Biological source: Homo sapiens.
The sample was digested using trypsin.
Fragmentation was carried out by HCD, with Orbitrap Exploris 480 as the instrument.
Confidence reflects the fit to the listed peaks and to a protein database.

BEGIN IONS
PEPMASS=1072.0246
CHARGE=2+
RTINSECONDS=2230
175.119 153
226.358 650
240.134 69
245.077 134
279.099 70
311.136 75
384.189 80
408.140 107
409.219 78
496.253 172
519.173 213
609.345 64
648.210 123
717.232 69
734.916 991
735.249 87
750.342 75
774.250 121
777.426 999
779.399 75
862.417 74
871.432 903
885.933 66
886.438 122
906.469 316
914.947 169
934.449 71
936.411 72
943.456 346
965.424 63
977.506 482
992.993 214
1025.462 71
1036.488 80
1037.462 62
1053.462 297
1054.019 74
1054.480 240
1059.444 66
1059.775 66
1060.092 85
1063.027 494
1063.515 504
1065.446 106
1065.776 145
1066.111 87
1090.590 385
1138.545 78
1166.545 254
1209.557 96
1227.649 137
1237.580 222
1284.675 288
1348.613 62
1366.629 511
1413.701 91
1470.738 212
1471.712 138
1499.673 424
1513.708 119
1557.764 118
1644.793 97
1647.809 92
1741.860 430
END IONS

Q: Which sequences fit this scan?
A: ASVGSPSSGEGHLAEPALSAYR
Certainty: 99%

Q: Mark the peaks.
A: y1 (175.119), y3 (409.219), y4 (496.253), y7 (777.426), y8 (906.469), y9 (977.506), y10 (1090.590), y11 (1227.649), y12 (1284.675), y13 (1413.701), y14 (1470.738), y15 (1557.764), y16 (1644.793), y17 (1741.860), y17 2+ (871.432), y18 2+ (914.947), y19 2+ (943.456), y20 2+ (992.993), b12 (1053.462), b13 (1166.545), b14 (1237.580), b15 (1366.629), b18 (1647.809), y17-H2O 2+ (862.417), y19-H2O 2+ (934.449), b3-H2O (240.134), b5-H2O (384.189), b15-H2O (1348.613), a12 (1025.462), a13 (1138.545), parent-H2O 2+ (1063.027), parent-NH3 2+ (1063.515)

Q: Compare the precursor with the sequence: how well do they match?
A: The theoretical value, m/z 1072.0244, yields a relative error of +0.2 ppm.

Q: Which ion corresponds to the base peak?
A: At m/z 777.426 the ion is y7, which denotes the last 7 residues (PALSAYR), charge 1+.

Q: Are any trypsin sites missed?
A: Missed sites: 0.

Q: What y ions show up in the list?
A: y1, y3, y4, y7, y8, y9, y10, y11, y12, y13, y14, y15, y16, y17, y18, y19 and y20.